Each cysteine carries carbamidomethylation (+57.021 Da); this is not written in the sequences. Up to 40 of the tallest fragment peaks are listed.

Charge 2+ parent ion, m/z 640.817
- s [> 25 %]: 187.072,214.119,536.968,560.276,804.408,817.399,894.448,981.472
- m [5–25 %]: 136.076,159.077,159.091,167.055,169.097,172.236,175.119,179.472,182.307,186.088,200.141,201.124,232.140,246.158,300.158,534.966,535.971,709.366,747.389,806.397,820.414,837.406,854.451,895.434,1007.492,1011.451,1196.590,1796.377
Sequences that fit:
1. DALSGQNYSLGR (very strong, 99%)
Mods: none | Molecular formula: C53H85N17O20 | Explained intensity: 38% | Cleavages seen: 7 of 11 | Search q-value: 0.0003 | Measured neutral mass: 1279.619 Da | Order not shown by the fragments: D1-A2, N7-L10
Marked peaks:
mz,ion
136.076,imm Y
159.077,a2
175.119,y1
187.072,b2
232.140,y2
300.158,b3
709.366,y6
837.406,y7
894.448,y8
981.472,y9

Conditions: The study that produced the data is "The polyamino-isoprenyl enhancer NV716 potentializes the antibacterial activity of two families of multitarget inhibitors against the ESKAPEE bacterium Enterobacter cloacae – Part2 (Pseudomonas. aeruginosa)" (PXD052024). Sample origin: Pseudomonas aeruginosa BWHPSA046. Sample conditions: strain: PAO1; material: total cell lysate; extract: streptavidin enrichment of desthiobiotin-clicked proteins. The digesting enzyme was trypsin. MS instrument: Q Exactive Plus. Fragments with a clear isotope pattern were recalculated as singly charged ions.